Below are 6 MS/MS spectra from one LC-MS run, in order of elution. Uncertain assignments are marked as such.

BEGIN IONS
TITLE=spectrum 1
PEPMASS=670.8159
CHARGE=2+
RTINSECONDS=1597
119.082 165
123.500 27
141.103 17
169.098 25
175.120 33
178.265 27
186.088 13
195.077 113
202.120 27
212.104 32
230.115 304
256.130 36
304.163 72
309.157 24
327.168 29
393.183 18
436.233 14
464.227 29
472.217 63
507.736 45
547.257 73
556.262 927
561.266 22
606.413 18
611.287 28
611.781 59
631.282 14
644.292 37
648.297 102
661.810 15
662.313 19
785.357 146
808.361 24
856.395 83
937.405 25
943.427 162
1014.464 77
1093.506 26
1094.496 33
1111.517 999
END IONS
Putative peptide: TQPASAHSQEER
How sure: 0.99
Error: +4.2 ppm
Backbone bonds with an ion: 9 of 11
Species: Rhizobium etli
Fragment annotation:
141.103,int PA-CO
169.098,int PA
175.120,y1
202.120,a2
212.104,b2-H2O
230.115,b2
256.130,int PAS
304.163,y2
309.157,b3-H2O
327.168,b3
393.183,y6^2+
464.227,int PASAH
472.217,y8^2+
507.736,y9^2+
547.257,y10-H2O^2+
561.266,y4
611.287,y11-H2O^2+
611.781,y11-NH3^2+
648.297,y5
661.810,prec-H2O^2+
662.313,prec-H2O^2+ iso1
785.357,y6
856.395,y7
943.427,y8
1014.464,y9
1093.506,y10-H2O
1094.496,y10-NH3
1111.517,y10

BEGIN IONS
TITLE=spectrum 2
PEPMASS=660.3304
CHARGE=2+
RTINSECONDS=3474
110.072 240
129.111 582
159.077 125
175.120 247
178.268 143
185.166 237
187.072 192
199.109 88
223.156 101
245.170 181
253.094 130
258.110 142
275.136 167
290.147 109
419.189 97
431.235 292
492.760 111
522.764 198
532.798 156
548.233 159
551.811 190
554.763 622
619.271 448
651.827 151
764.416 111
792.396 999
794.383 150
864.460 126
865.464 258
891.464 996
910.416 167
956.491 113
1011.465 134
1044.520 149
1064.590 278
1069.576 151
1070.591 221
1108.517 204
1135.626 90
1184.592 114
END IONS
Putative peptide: GNFHTATFTAPR
How sure: 0.60
Fragment annotation:
110.072,imm H
175.120,y1
651.827,prec-NH3^2+
864.460,y8

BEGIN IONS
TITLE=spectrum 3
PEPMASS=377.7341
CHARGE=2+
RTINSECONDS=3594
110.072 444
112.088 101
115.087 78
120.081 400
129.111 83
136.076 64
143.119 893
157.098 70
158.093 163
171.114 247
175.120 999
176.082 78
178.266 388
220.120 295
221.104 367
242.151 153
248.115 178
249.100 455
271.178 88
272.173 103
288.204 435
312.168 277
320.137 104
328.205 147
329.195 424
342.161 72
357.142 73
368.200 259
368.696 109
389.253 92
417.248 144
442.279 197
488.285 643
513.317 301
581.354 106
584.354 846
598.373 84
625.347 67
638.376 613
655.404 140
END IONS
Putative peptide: GIAALPGR
How sure: 0.98
Error: +5.2 ppm
Backbone bonds with an ion: 5 of 7
Species: Rhizobium etli
Fragment annotation:
112.088,imm R-NH3
143.119,a2
158.093,y1-NH3
171.114,b2
175.120,y1
242.151,b3
312.168,y3-NH3
329.195,y3
442.279,y4
513.317,y5
584.354,y6

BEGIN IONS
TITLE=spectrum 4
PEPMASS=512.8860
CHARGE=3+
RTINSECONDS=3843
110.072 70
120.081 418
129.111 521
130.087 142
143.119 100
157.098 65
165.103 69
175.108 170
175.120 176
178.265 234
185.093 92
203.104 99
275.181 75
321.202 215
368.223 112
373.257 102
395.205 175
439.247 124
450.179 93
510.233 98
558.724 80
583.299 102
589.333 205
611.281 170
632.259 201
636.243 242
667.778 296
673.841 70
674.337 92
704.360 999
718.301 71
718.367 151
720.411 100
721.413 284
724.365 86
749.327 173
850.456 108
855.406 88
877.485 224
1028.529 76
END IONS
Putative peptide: TTAFDDHLADC(cam)DR
How sure: 0.99
Error: +3.3 ppm
Backbone bonds with an ion: 8 of 12
Species: Rhizobium etli
Fragment annotation:
110.072,imm H
120.081,imm F
175.108,a2
175.120,y1
185.093,b2-H2O
203.104,b2
450.179,y3
558.724,y9^2+
632.259,y10^2+
636.243,y5
667.778,y11^2+
718.301,y12^2+
749.327,y6

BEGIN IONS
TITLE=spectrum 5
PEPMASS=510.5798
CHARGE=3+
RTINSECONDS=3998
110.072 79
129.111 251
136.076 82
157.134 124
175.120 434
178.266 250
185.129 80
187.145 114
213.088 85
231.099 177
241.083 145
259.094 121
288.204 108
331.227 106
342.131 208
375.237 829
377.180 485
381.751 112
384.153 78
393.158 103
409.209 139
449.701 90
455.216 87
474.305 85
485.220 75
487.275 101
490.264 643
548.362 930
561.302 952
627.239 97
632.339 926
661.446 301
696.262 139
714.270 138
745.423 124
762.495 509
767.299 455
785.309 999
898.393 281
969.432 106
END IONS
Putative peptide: TAHDSDSALAAISDR
How sure: 0.99
Error: +3.8 ppm
Backbone bonds with an ion: 8 of 14
Species: Rhizobium etli
Fragment annotation:
110.072,imm H
157.134,int AL-CO
175.120,y1
185.129,int AL
377.180,y3
384.153,b8-H2O^2+
393.158,b8^2+
449.701,b9^2+
485.220,b10^2+
490.264,y4
561.302,y5
627.239,b6
632.339,y6
696.262,b7-H2O
714.270,b7
745.423,y7
767.299,b8-H2O
785.309,b8
898.393,b9
969.432,b10

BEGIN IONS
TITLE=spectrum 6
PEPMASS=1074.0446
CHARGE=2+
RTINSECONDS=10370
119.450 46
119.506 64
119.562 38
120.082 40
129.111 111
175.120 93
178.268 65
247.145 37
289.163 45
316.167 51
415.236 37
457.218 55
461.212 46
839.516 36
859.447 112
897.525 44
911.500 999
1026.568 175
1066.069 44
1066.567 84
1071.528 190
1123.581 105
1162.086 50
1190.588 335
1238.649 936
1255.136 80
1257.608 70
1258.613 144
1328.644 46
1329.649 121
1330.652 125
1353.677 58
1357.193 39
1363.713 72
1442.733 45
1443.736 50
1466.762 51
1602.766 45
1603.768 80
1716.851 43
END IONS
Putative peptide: FVSVLC(cam)LAWPDGHTELFR
How sure: 0.90
Error: +3.6 ppm
Backbone bonds with an ion: 6 of 17
Species: Rhizobium etli
Fragment annotation:
120.082,imm F
175.120,y1
247.145,b2
316.167,b3-H2O
415.236,b4-H2O
859.447,y7
1071.528,y9
1257.608,y10
1328.644,y11

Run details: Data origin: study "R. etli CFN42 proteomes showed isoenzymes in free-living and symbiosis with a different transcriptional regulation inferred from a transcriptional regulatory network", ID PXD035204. The sample was obtained from Rhizobium etli CFN 42. Recorded for this sample: strain: CFN42; material: bacteroids from root nodules; setting: symbiosis with Phaseolus vulgaris; time: 18 days post-inoculation. Proteins were proteolysed with trypsin. Instrument and fragmentation method: LTQ, HCD.